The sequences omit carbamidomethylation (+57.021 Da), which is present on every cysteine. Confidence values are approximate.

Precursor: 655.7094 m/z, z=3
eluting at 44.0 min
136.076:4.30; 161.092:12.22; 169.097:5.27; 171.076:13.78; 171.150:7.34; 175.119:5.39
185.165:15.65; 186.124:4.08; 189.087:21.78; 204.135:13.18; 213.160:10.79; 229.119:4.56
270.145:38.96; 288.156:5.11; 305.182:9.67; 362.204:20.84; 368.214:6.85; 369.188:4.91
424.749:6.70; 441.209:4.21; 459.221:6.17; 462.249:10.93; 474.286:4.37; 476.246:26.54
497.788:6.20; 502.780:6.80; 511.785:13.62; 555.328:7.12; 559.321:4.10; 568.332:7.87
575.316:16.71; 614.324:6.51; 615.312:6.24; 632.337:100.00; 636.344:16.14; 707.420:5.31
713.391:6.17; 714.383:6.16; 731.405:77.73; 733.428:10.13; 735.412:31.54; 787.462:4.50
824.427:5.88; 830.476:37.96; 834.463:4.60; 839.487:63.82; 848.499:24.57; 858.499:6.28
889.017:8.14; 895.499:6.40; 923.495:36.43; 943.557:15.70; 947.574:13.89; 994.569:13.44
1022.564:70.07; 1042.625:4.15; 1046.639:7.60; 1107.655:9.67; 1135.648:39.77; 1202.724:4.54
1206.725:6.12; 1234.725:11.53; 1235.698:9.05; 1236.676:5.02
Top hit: TSVPDRPAVVLVVGVNGTGK
ID confidence: 99%
Modifications: none
Formula: C86H149N25O27
Mass error: +0.5 ppm
Cleavages seen: 13 of 19
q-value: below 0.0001
Protein match: Signal recognition particle receptor FtsY (ftsY, Q0RDN9)
Position in protein: 214-233
Taxon: Frankia alni
Precursor neutral mass: 1964.106 Da
Stretches of unproven order: T1-S2, P4-A8, G19-K20
What each peak is: 161.092 a2 | 169.097 PA internal | 171.076 b2-H2O | 185.165 VL-CO internal | 186.124 y2-H2O | 189.087 b2 | 204.135 y2 | 213.160 VL internal | 270.145 b3-H2O | 288.156 b3 | 305.182 y3 | 362.204 y4 | 369.188 PDR internal | 459.221 y5-NH3 | 462.249 b9++ | 476.246 y5 | 502.780 b10-H2O++ | 511.785 b10++ | 559.321 b11-H2O++ | 568.332 b11++ | 575.316 y6 | 614.324 y7-H2O | 615.312 y7-NH3 | 632.337 y7 | 636.344 PDRPAV internal | 713.391 y8-H2O | 714.383 y8-NH3 | 731.405 y8 | 824.427 b8 | 830.476 y9 | 839.487 y17++ | 889.017 y18++ | 895.499 a9 | 923.495 b9 | 943.557 y10 | 994.569 a10 | 1022.564 b10 | 1042.625 y11 | 1107.655 a11 | 1135.648 b11 | 1206.725 a12 | 1234.725 b12

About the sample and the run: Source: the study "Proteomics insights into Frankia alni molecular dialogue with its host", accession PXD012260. The sample comes from Frankia alni ACN14a. Experimental condition: strain: ACN14a. Cleaved with trypsin. These spectra were measured on Q Exactive.